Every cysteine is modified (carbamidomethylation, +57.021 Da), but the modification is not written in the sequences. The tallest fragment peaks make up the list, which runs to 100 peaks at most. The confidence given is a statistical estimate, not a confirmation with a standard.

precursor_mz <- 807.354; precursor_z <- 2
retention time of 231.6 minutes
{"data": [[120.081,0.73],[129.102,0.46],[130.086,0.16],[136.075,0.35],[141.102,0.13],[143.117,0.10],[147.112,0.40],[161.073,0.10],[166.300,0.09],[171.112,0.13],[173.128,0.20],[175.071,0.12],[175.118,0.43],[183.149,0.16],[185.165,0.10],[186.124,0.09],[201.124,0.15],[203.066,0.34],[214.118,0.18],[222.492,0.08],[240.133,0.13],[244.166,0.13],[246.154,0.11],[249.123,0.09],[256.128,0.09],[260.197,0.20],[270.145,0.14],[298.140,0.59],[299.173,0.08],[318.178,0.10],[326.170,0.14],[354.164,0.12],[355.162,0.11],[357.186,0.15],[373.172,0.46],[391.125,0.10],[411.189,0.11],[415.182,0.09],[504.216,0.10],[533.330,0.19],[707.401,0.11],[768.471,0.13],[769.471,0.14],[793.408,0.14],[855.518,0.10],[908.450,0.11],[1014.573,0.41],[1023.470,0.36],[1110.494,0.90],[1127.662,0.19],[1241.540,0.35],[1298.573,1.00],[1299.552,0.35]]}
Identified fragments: 147.112 [y1+ +K] | 260.197 [y2+ +L] | 533.330 [y5+ +SSV] | 793.408 [y7+ +EM] | 908.450 [y8+ +D] | 1023.470 [y9+ +D] | 1110.494 [y10+ +S] | 1241.540 [y11+ +M] | 1298.573 [y12+ +G] | 203.066 [b2+ +DS] | 373.172 [b4+ +LG] | 504.216 [b5+ +M] | 129.102 [y1-H2O+] | 130.086 [y1-NH3+] | 298.140 [b3-H2O+] | 355.162 [b4-H2O+] | 175.071 [a2+] | 143.117 [internal LG-CO] | 171.112 [internal LG] | 173.128 [internal SL-CO] | 201.124 [internal SL]
Peptide: DSLGMSDDEMSSVLK [99%]
Modifications: none
Formula: C64H108N16O28S2
Theoretical neutral mass: 1612.6960 Da
Bonds covered: 10 of 14
Measured neutral mass: 1612.693 Da
Order not fixed by the main ion series: D1-S2, E9-M10, S11-V13

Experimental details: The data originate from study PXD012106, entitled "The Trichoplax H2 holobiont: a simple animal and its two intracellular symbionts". The sample derives from Trichoplax sp. H2. Sample conditions: material: whole animals. Digestion: trypsin. Run on Q Exactive, fragmented with HCD.